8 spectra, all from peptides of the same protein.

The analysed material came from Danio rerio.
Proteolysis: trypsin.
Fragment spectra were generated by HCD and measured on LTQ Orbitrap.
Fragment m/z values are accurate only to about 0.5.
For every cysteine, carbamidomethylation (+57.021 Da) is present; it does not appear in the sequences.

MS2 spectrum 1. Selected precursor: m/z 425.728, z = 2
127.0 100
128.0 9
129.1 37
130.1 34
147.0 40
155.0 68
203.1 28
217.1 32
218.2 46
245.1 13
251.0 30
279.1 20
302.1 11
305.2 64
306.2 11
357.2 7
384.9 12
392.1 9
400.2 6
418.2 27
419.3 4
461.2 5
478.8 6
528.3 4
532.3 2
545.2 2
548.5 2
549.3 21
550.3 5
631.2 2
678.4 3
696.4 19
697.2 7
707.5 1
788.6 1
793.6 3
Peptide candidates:
- GPFMISAK | 99%
Ion assignments: [(127.0, "a2"), (129.1, "y1-H2O"), (147.0, "y1"), (155.0, "b2"), (218.2, "y2"), (302.1, "b3"), (305.2, "y3"), (400.2, "y4-H2O"), (418.2, "y4"), (419.3, "y4 isotope"), (528.3, "b5-H2O"), (532.3, "y5-NH3"), (549.3, "y5"), (550.3, "y5 isotope"), (678.4, "y6-H2O"), (696.4, "y6"), (697.2, "y6 isotope")]

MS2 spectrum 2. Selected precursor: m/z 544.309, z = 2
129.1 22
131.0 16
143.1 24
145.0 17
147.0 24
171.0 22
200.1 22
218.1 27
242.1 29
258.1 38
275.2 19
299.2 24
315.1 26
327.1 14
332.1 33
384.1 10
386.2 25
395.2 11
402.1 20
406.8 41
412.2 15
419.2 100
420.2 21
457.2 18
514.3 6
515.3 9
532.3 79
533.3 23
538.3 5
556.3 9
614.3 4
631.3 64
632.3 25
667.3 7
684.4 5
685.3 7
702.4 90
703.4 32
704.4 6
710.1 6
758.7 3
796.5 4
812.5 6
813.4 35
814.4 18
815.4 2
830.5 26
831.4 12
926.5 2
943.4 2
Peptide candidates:
- SGLQAVISNAK | 99%
Ion assignments: [(129.1, "y1-H2O"), (145.0, "b2"), (147.0, "y1"), (200.1, "y2-H2O"), (218.1, "y2"), (258.1, "b3"), (315.1, "y3-NH3"), (332.1, "y3"), (386.2, "b4"), (402.1, "y4-NH3"), (406.8, "y8-H2O++"), (419.2, "y4"), (420.2, "y4 isotope"), (457.2, "b5"), (514.3, "y5-H2O"), (515.3, "y5-NH3"), (532.3, "y5"), (533.3, "y5 isotope"), (538.3, "b6-H2O"), (556.3, "b6"), (614.3, "y6-NH3"), (631.3, "y6"), (632.3, "y6 isotope"), (684.4, "y7-H2O"), (685.3, "y7-NH3"), (702.4, "y7"), (703.4, "y7 isotope"), (812.5, "y8-H2O"), (813.4, "y8-NH3"), (814.4, "y8-NH3 isotope"), (830.5, "y8"), (831.4, "y8 isotope"), (926.5, "y9-NH3"), (943.4, "y9")]

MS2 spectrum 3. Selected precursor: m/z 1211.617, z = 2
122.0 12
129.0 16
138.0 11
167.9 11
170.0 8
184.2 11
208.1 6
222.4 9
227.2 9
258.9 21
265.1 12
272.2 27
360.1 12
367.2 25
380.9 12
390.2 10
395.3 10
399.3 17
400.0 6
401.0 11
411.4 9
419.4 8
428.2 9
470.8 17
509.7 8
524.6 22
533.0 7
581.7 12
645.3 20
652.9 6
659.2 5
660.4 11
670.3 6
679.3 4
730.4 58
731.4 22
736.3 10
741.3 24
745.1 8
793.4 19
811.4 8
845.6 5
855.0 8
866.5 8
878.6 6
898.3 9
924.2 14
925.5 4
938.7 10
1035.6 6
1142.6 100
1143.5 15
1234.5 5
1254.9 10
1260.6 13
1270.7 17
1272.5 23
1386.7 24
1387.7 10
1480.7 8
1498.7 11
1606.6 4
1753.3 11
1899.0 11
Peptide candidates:
- (-17.03)-QLGLEETGLLDQPTVDAMKQPR | 99%
Ion assignments: [(208.1, "b2-NH3"), (265.1, "b3-NH3"), (272.2, "y2"), (367.2, "a4"), (395.3, "b4"), (400.0, "y3"), (659.2, "y5"), (730.4, "y6"), (731.4, "y6 isotope"), (736.3, "b7-H2O"), (793.4, "b8-H2O"), (811.4, "b8"), (845.6, "y7"), (1142.6, "y10"), (1143.5, "y10 isotope"), (1270.7, "y11"), (1480.7, "y13-H2O"), (1498.7, "y13"), (1899.0, "y17")]

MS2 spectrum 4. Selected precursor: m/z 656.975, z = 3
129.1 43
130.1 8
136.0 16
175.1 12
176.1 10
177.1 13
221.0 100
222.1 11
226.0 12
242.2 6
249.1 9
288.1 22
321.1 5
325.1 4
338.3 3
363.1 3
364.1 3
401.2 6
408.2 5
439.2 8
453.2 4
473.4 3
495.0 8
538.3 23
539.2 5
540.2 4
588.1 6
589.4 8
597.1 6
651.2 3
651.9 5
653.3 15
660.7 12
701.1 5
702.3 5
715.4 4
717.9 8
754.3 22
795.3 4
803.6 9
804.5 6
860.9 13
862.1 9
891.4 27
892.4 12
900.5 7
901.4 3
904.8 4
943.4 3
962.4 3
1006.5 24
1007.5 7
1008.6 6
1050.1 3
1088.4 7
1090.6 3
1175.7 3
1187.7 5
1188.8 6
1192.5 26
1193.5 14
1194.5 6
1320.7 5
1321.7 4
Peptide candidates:
- TFDGDLKWDHTDVTYR | 99%
Ion assignments: [(136.0, "imm. Y"), (175.1, "y1"), (221.0, "a2"), (249.1, "b2"), (338.3, "y2"), (364.1, "b3"), (439.2, "y3"), (538.3, "y4"), (539.2, "y4 isotope"), (651.9, "y10-H2O++"), (653.3, "y5"), (660.7, "y10++"), (754.3, "y6"), (803.6, "y13++"), (860.9, "y14++"), (891.4, "y7"), (892.4, "y7 isotope"), (1006.5, "y8"), (1007.5, "y8 isotope"), (1192.5, "y9"), (1193.5, "y9 isotope"), (1320.7, "y10"), (1321.7, "y10 isotope")]

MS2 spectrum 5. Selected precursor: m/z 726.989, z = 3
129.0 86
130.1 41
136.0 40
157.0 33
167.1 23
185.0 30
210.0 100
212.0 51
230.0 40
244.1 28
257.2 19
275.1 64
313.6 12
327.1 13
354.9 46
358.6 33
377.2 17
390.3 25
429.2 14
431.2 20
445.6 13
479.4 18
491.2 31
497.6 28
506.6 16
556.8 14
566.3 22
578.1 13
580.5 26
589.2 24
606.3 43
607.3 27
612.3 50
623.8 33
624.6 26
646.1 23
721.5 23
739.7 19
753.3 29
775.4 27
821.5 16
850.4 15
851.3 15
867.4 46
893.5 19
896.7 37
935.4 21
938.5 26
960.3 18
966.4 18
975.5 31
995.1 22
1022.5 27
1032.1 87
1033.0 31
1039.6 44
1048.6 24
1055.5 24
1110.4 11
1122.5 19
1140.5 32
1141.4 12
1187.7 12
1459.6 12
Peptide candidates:
- NDGYRWCSTTANFDTDKK | 99%
Ion assignments: [(136.0, "imm. Y"), (230.0, "b2"), (257.2, "y2-H2O"), (275.1, "y2"), (377.2, "y6++"), (390.3, "y3"), (491.2, "y4"), (589.2, "b5-NH3 or y5-NH3"), (606.3, "y5 or b5"), (612.3, "b10-H2O++"), (753.3, "y6"), (775.4, "b6-NH3"), (850.4, "y7-NH3"), (867.4, "y7"), (935.4, "b7-NH3"), (938.5, "y8"), (975.5, "y16++"), (1039.6, "y9"), (1140.5, "y10"), (1141.4, "y10 isotope")]

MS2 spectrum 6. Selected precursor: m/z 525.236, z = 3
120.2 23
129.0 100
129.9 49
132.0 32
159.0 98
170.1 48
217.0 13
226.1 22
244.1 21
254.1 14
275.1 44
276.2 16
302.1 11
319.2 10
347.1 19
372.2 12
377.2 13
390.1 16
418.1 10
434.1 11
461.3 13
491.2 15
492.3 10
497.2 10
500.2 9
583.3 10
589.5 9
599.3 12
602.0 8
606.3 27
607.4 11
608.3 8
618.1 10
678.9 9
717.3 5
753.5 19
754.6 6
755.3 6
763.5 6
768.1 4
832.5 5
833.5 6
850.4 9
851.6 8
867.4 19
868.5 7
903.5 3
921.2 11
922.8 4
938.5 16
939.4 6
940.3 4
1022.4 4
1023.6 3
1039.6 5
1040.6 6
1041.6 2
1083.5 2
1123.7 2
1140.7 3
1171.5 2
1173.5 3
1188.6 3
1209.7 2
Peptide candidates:
- WCSTTANFDTDKK | 99%
Ion assignments: [(120.2, "imm. F"), (129.0, "y1-H2O"), (159.0, "imm. W"), (275.1, "y2"), (347.1, "b2"), (372.2, "y3-H2O"), (377.2, "y6++"), (390.1, "y3"), (434.1, "b3"), (491.2, "y4"), (606.3, "y5"), (607.4, "y5 isotope"), (850.4, "y7-NH3"), (867.4, "y7"), (868.5, "y7 isotope"), (938.5, "y8"), (939.4, "y8 isotope"), (1022.4, "y9-NH3"), (1023.6, "y9-NH3 isotope"), (1039.6, "y9"), (1083.5, "b9")]

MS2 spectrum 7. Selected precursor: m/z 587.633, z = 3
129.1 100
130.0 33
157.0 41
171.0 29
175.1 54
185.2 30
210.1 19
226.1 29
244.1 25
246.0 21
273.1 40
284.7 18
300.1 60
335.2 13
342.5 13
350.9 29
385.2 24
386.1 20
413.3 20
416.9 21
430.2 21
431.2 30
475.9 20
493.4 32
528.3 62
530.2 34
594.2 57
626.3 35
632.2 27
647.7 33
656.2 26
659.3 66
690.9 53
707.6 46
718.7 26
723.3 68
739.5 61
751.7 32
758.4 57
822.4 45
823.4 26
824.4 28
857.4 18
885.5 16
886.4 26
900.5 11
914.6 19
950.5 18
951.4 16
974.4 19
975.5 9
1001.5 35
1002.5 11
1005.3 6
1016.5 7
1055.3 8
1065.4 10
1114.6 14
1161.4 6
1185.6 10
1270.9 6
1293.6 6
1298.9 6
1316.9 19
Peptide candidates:
- LGLPSDLDKVEGSM(+15.99)QR | 99%
Ion assignments: [(157.0, "y1-H2O"), (171.0, "b2"), (175.1, "y1"), (475.9, "y8++"), (493.4, "y13+++"), (594.2, "y5"), (647.7, "y11++"), (656.2, "b13++"), (690.9, "y12++"), (723.3, "y6"), (739.5, "y13++"), (822.4, "y7"), (823.4, "y7 isotope"), (824.4, "y15++"), (950.5, "y8"), (1065.4, "y9"), (1161.4, "y10-NH3"), (1293.6, "y11")]

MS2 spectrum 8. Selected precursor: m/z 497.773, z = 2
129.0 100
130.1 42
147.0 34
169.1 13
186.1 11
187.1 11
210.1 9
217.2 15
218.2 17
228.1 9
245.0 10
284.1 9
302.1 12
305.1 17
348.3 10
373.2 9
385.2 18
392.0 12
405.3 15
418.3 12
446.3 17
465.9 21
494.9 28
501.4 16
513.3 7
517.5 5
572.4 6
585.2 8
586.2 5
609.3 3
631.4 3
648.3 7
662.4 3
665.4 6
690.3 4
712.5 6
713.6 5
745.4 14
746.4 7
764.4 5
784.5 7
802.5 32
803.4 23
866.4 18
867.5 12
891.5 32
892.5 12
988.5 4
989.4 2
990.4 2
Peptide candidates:
- KGPFM(+15.99)ISAK | 99%
Ion assignments: [(129.0, "y1-H2O"), (147.0, "y1"), (169.1, "b2-NH3"), (186.1, "b2"), (210.1, "y4++"), (218.2, "y2"), (305.1, "y3"), (405.3, "y7++"), (418.3, "y4"), (662.4, "a6"), (690.3, "b6"), (712.5, "y6"), (866.4, "y8"), (867.5, "y8 isotope")]

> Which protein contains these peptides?
Matrix metalloproteinase-9 (mmp9, Q7T317).

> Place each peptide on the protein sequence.
SGLQAVISNAK (60-70), QLGLEETGLLDQPTVDAMKQPR (78-99), TFDGDLKWDHTDVTYR (110-125), NDGYRWCSTTANFDTDKK (309-326), WCSTTANFDTDKK (314-326), KGPFMISAK (524-532), GPFMISAK (525-532), LGLPSDLDKVEGSMQR (577-592).

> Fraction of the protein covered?
They cover 92 of 680 residues (14%).